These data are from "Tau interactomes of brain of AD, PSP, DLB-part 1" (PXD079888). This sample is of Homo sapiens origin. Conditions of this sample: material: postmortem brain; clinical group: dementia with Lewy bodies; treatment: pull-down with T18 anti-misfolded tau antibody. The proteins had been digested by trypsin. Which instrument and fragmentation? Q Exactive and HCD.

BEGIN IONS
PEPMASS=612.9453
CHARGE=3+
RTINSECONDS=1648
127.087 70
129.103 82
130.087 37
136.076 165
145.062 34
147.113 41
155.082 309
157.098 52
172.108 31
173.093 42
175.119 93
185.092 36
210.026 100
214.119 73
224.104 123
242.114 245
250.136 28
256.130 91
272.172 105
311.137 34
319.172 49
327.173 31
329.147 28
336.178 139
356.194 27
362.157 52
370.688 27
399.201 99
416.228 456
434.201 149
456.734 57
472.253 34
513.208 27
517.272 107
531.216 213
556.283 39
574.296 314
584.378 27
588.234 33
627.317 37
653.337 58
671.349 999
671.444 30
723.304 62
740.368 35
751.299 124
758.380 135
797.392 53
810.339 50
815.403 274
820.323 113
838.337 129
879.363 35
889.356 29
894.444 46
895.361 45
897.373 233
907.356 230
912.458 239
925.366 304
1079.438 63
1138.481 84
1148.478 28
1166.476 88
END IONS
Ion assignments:
mz,ion
175.119,y1
319.172,y3
416.228,y4
517.272,y5
574.296,y6
671.349,y7
336.178,y7++
758.380,y8
815.403,y9
912.458,y10
456.734,y10++
531.216,b5
588.234,b6
751.299,b7
838.337,b8
925.366,b9
1079.438,b11
1166.476,b12
399.201,y4-NH3
250.136,y5-H2O++
556.283,y6-H2O
653.337,y7-H2O
327.173,y7-H2O++
740.368,y8-H2O
370.688,y8-H2O++
797.392,y9-H2O
894.444,y10-H2O
513.208,b5-H2O
820.323,b8-H2O
907.356,b9-H2O
1148.478,b12-H2O
145.062,a2
723.304,a7
810.339,a8
897.373,a9
1138.481,a12
127.087,int PG-CO
155.082,int PG
157.098,int SP-CO
185.092,int SP
224.104,int SPG-H2O
242.114,int SPG
256.130,int PGT
329.147,int SSPG
136.076,Y immonium
Possible peptides:
#1 (fo)-SGDRSGYSSPGSPGTPGSR (low, 45%)
#2 SGDRS(fo)GYSSPGSPGTPGSR (very low, 25%)
#3 S(fo)GDRSGYSSPGSPGTPGSR (very low, 10%)
#4 none of these (very low, 20%)
Source protein: Microtubule-associated protein tau (MAPT, P10636)
Species: Homo sapiens
Precursor neutral mass: 1835.814 Da